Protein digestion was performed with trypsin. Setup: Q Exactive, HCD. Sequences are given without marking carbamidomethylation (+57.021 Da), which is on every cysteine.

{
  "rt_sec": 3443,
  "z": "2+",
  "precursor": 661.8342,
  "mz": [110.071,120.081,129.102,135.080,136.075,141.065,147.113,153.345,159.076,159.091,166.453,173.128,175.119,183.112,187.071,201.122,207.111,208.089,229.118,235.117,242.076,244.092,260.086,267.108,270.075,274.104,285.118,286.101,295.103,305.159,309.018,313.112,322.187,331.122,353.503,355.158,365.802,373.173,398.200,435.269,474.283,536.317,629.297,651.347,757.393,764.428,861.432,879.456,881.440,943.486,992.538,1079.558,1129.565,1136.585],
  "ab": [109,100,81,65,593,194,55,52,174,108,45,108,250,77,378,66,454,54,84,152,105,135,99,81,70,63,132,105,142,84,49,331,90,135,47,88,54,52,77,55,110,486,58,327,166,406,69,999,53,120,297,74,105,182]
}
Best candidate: ADGSIDLDTLFR
Assignment confidence: 0.99
Modified residues: none
Chemical formula: C57H91N15O21
Cleavages seen: 10 of 11
Measured neutral mass: 1321.654 Da
Peptide ends: one end was not made by the enzyme
Residues the ladder does not order: A1-D2
Ion assignments:
175.119: y1 +R
322.187: y2 +F
435.269: y3 +L
536.317: y4 +T
651.347: y5 +D
764.428: y6 +L
879.456: y7 +D
992.538: y8 +I
1079.558: y9 +S
1136.585: y10 +G
187.071: b2 +AD
244.092: b3 +G
331.122: b4 +S
305.159: y2-17
313.112: b4-18
159.076: a2
173.128: internal SI-28
183.112: internal SI-18
201.122: internal SI
229.118: internal ID
242.076: internal DGS-18
260.086: internal DGS
373.173: internal DGSI
120.081: immonium F